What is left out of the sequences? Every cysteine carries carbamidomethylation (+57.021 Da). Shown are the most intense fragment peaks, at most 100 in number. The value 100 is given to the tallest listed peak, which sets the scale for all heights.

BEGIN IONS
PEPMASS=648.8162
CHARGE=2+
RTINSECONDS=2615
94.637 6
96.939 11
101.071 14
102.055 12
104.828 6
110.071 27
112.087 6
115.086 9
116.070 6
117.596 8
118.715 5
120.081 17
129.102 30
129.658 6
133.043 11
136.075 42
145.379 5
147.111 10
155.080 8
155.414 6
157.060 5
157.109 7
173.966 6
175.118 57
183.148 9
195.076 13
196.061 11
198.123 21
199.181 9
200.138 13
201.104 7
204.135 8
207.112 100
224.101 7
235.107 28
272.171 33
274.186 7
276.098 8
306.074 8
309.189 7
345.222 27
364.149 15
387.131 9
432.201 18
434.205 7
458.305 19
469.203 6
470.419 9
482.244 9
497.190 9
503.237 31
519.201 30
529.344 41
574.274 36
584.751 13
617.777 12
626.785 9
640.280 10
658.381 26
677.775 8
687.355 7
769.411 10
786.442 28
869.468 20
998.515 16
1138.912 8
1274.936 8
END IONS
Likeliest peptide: SFEM(ox)QEALAVR [very strong]
Mods: oxidation on M4; Chemical formula: C55H89N15O19S; Error: -0.1 ppm; Intensity explained: 41%; From protein: ANTAR domain-containing protein (NITMOv2_1249, A0A0K2GAP7); Precursor neutral mass: 1295.618 Da; Residues the ladder does not order: S1-F2
Annotated peaks: imm. Q 101.07 | imm. E 102.06 | imm. R-NH3 112.09 | imm. F 120.08 | y1-H2O 157.11 | y1 175.12 | a2 207.11 | b2 235.11 | y2 274.19 | y3 345.22 | b3 364.15 | y4 458.31 | y5 529.34 | y6 658.38 | y7-NH3 769.41 | y7 786.44 | y9-CH4SO 998.52

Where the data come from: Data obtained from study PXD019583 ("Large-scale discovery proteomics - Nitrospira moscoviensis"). The sample derives from Nitrospira moscoviensis. Conditions of this sample: run type: fraction series; strain: M-1; genome: NZ_CP011801.1; material: cells; medium: NOB mineral salts medium with nitrite; setting: membrane bioreactor, steady state; extract: soluble protein fraction, high pH reversed-phase fractionated; fraction: high pH fraction 4. The sample was digested using trypsin. Source instrument: Q Exactive.